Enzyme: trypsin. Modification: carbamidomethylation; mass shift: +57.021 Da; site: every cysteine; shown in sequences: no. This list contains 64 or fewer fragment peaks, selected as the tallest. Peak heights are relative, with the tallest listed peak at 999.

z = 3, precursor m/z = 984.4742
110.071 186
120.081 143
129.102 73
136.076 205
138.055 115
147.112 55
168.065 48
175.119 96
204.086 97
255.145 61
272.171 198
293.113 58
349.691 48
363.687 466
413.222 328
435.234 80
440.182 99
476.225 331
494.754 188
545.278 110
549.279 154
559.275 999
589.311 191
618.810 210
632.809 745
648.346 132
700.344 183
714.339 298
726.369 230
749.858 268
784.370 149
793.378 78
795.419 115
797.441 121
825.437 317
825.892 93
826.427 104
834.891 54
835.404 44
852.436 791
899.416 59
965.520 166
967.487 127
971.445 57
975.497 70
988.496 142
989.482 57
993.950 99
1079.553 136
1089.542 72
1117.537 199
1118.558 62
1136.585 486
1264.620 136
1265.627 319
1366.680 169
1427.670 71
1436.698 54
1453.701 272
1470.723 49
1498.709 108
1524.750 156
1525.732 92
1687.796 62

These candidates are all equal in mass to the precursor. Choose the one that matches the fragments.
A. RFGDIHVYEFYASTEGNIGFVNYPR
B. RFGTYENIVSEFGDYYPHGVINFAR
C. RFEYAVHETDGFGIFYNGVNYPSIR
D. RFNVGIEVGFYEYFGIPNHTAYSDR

It's A: RFGDIHVYEFYASTEGNIGFVNYPR.

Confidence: confident, 99%
Interpreted peaks: 175.119 (y1), 272.171 (y2), 435.234 (y3), 549.279 (y4), 648.346 (y5), 795.419 (y6), 852.436 (y7), 965.520 (y8), 1079.553 (y9), 1136.585 (y10), 1265.627 (y11), 1366.680 (y12), 1453.701 (y13), 1524.750 (y14), 1687.796 (y15), 476.225 (b4), 589.311 (b5), 726.369 (b6), 363.687 (b6 2+), 825.437 (b7), 413.222 (b7 2+), 988.496 (b8), 494.754 (b8 2+), 1117.537 (b9), 559.275 (b9 2+), 1264.620 (b10), 632.809 (b10 2+), 1427.670 (b11), 714.339 (b11 2+), 1498.709 (b12), 749.858 (b12 2+), 793.378 (b13 2+), 993.950 (b17 2+), 255.145 (y2-NH3), 835.404 (y7-NH3), 784.370 (b13-H2O 2+), 834.891 (b14-H2O 2+), 899.416 (b15-H2O 2+), 797.441 (a7), 1089.542 (a9), 1470.723 (a12), 293.113 (int(YE)), 440.182 (int(YEF)), 110.071 (immonium H), 120.081 (immonium F), 136.076 (immonium Y)